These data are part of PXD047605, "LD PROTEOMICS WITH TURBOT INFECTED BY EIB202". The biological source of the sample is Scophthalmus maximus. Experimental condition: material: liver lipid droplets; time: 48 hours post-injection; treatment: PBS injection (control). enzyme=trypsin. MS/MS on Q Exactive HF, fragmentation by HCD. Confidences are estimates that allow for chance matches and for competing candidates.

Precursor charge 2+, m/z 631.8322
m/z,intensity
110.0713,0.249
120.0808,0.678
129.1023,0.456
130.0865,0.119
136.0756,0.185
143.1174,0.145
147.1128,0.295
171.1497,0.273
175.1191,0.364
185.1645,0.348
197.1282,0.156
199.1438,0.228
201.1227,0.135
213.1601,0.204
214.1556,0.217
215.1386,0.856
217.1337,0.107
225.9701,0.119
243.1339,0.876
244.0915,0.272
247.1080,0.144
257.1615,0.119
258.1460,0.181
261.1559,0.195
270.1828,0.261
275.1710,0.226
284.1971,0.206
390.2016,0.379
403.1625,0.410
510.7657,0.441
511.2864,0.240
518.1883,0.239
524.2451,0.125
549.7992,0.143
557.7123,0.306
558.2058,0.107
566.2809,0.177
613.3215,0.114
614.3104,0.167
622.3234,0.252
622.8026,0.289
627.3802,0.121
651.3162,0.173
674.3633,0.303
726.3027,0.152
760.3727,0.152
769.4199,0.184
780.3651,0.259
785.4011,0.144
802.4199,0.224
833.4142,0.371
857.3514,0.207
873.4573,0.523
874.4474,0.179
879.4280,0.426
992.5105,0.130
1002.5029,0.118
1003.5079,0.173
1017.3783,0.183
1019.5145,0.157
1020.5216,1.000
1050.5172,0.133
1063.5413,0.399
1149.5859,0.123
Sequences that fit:
1) LEFAQYHLNK (prob. 99%)
Chemical formula: C59H87N15O16
Precursor mass error: +3.4 ppm
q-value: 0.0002
Order not shown by the fragments: L1-E2, Y6-L8
Identified fragments: imm H at 110.07, imm F at 120.08, y1-H2O at 129.10, y1-NH3 at 130.09, imm Y at 136.08, y1 at 147.11, a2 at 215.14, b2 at 243.13, y2 at 261.16, b3 at 390.20, y8²⁺ at 510.77, y9-H2O²⁺ at 566.28, y5 at 674.36, y6-NH3 at 785.40, y6 at 802.42, y7 at 873.46, b8 at 1002.50, y8-NH3 at 1003.51, y8 at 1020.52
Further peaks fit a co-eluting peptide: FPC(cam)MSDAYDR [z=2] - y1 at 175.12, y4 at 524.25, y6 at 726.30, y7 at 857.35, y8 at 1017.38